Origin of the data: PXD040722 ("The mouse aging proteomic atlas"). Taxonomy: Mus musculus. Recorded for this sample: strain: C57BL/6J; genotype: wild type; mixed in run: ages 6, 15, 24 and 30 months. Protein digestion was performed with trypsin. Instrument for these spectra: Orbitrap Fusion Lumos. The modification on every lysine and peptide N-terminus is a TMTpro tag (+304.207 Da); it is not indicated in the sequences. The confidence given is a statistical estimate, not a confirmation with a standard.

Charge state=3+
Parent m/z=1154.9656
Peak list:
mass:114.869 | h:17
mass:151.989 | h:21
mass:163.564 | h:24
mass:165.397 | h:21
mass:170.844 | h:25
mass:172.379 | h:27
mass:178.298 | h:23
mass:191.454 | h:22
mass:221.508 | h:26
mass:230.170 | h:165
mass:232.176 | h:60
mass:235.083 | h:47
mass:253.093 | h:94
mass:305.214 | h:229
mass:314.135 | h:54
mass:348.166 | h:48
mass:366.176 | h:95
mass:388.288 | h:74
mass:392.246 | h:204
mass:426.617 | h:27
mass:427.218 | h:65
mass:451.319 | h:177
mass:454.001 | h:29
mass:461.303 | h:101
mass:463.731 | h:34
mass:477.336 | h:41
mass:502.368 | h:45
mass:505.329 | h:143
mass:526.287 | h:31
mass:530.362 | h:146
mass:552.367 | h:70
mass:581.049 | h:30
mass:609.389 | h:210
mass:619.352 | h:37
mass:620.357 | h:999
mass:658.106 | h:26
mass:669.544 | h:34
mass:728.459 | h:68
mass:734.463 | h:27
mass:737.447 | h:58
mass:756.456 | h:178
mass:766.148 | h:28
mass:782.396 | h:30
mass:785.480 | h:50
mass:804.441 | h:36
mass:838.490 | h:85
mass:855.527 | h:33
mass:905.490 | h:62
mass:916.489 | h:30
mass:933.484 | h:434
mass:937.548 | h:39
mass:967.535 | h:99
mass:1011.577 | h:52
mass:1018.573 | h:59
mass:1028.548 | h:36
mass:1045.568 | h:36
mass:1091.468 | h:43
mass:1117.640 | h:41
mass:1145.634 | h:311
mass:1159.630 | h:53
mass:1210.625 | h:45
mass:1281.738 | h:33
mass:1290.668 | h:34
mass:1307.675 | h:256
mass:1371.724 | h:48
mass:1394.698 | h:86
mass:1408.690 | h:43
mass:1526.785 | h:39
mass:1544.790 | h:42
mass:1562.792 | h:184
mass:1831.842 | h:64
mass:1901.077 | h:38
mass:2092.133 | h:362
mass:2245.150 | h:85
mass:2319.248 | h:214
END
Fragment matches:
- 620.357: b3
- 933.484: b6
- 2092.133: y15
- 1145.634: b8
- 1307.675: y10
- 305.214: intact tag
- 609.389: y3
- 392.246: b1
- 1562.792: y13
- 756.456: int PEPK
- 451.319: y1
- 530.362: int PK
- 505.329: b2
- 967.535: y6
- 1394.698: y11
- 838.490: y5
- 552.367: y2
- 427.218: int PSEI
- 905.490: a6
- 737.447: y4
- 314.135: int PSE
- 1159.630: y17(2+)
- 785.480: int PKPAS
- 1371.724: b10
- 1210.625: y9
- 502.368: int PK-28
- 1544.790: y13-18
- 477.336: a2
- 1117.640: a8
- 1901.077: b12
- 1028.548: b7-18
- 804.441: b5
- 526.287: int PSEIV
Suggested sequence: SIDPSEIVPEPKPASPGADETQGTK
How sure: 99%
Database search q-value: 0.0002
From protein: Low-density lipoprotein receptor-related protein 2 (Lrp2, A2ARV4)
Species: Mus musculus
Neutral mass: 3461.875 Da